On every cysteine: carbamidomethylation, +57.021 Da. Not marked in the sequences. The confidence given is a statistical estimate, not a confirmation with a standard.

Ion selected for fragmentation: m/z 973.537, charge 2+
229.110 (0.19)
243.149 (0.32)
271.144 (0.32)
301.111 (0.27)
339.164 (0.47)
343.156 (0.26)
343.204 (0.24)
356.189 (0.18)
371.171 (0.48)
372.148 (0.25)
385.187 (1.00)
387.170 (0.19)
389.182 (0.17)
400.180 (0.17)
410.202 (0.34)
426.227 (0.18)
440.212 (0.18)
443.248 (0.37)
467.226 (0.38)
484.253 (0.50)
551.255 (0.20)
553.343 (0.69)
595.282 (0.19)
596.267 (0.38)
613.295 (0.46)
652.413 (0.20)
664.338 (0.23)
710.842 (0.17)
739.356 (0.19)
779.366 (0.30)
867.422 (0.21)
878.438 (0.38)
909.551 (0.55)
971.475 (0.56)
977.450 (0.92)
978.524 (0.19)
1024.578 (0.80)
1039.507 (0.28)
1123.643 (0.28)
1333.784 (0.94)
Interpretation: QLNAGEPLVDSAVVPLPAR - 99%
Theoretical neutral mass: 1945.0633 Da
Cleavages seen: 9 of 18
Species: Pseudomonas phage
Order not fixed by the main ion series: Q1-N3, A4-G5, P7-L8, S11-V13, P15-L16, P17-R19
Fragment ions: 339.164 b3-NH3; 343.204 y3; 356.189 b3; 372.148 int NAGE; 410.202 b4-NH3; 467.226 b5-NH3; 484.253 b5; 553.343 y5; 595.282 b6-H2O; 596.267 b6-NH3; 613.295 b6; 652.413 y6; 909.551 y9; 1024.578 y10; 1123.643 y11; 1333.784 y13

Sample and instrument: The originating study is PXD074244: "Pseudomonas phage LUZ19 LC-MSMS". The sample material stems from Pseudomonas phage LUZ19. enzyme=trypsin. Instrument = impact II.